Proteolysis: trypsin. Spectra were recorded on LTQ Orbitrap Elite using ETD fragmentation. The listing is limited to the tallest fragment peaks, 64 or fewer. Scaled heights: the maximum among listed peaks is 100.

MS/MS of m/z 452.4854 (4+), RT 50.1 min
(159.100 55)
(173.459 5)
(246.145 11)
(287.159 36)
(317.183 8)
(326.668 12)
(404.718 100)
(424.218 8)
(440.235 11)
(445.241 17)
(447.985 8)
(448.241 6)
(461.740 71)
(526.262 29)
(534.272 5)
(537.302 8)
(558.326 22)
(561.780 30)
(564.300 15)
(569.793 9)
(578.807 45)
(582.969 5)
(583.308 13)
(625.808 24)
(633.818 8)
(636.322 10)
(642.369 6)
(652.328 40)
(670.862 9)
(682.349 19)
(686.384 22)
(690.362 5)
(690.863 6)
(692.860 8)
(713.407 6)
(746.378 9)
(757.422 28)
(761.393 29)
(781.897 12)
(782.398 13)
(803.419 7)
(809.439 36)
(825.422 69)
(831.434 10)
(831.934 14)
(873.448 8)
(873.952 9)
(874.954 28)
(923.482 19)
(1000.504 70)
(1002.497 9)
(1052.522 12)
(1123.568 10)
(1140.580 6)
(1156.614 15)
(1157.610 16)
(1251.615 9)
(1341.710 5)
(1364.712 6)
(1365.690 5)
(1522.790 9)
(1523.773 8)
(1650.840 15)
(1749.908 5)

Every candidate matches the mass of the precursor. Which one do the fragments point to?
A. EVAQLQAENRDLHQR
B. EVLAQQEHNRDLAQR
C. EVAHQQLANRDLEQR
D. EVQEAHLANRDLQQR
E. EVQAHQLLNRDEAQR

Best fit: A
Per candidate, the matched c and z ions number 28 for A, 11 for B, 9 for C, 9 for D and 9 for E.

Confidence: very strong
Fragment ions:
m/z 159.100: z1
m/z 246.145: c2
m/z 287.159: z2
m/z 317.183: c3
m/z 326.668: z5++
m/z 404.718: z6++
m/z 424.218: z3
m/z 440.235: y3
m/z 445.241: c4
m/z 461.740: z7++
m/z 526.262: z8++
m/z 537.302: z4
m/z 558.326: c5
m/z 561.780: z9++
m/z 578.807: c10++
m/z 625.808: z10++
m/z 636.322: c11++
m/z 652.328: z5
m/z 682.349: z11++
m/z 686.384: c6
m/z 692.860: c12++
m/z 746.378: z12++
m/z 757.422: c7
m/z 761.393: c13++
m/z 781.897: z13++
m/z 782.398: z13++ 13C
m/z 809.439: z6+H
m/z 825.422: c14++
m/z 831.434: z14++
m/z 831.934: z14++ 13C
m/z 923.482: z7+H
m/z 1000.504: c9
m/z 1052.522: z8+H
m/z 1123.568: z9+H
m/z 1156.614: c10
m/z 1157.610: c10 13C
m/z 1251.615: z10+H
m/z 1364.712: z11+H